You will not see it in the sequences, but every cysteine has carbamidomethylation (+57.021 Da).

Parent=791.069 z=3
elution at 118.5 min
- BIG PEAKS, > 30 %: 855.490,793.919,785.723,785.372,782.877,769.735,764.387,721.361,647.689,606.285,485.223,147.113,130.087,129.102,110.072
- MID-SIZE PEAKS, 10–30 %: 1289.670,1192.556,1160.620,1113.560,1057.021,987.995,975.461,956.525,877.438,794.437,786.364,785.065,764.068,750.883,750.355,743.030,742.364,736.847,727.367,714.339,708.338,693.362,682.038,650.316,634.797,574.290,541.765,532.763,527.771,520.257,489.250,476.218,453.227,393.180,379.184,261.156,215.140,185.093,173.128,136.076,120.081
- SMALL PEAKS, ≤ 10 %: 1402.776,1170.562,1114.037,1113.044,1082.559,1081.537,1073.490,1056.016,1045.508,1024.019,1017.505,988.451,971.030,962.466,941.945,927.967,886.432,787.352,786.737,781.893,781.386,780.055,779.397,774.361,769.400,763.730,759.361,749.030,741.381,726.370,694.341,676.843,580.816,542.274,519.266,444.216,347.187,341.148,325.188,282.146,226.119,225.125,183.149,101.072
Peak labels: y1 = 147.113, y2 = 261.156, y4 = 489.250, y7 = 855.490, y8 = 956.525, y10 = 1160.620, y10++ = 580.816, y11 = 1289.670, y14++ = 793.919, b6++ = 393.180, b8++ = 485.223, b9++ = 541.765, b10++ = 606.285, b11++ = 634.797, b12++ = 708.338, b18++ = 1056.016, b19++ = 1113.044, y1-H2O = 129.102, y1-NH3 = 130.087, y12-NH3++ = 693.362, b6-CH4SO = 721.361, b8-H2O++ = 476.218, b9-H2O++ = 532.763, parent-CH4SO+++ = 769.735, parent-H2O+++ = 785.065, H immonium = 110.072, F immonium = 120.081
Best candidate: ALRM(ox)CHPSIEGFTPRLPMNK
Probability: 99%
Other possibilities: none in contention
Modified residues: oxidation on M4; Formula: C102H167N31O28S3; Calculated mass: 2370.1759 Da; Intensity explained: 42%; Bond coverage: 10 of 19; From protein: Carbamoyl-phosphate synthase [ammonia], mitochondrial (CPS1, P31327); Residues: 812-831; Protein's organism: Homo sapiens; Precursor neutral mass: 2370.185 Da; Order not fixed by the main ion series: A1-H6, P7-S8, P14-L16, P17-M18

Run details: Organism(s): Homo sapiens. Recorded for this sample: method: Q Exactive, LC-MS/MS. Enzyme used for proteolysis: trypsin. The fragments were produced by HCD.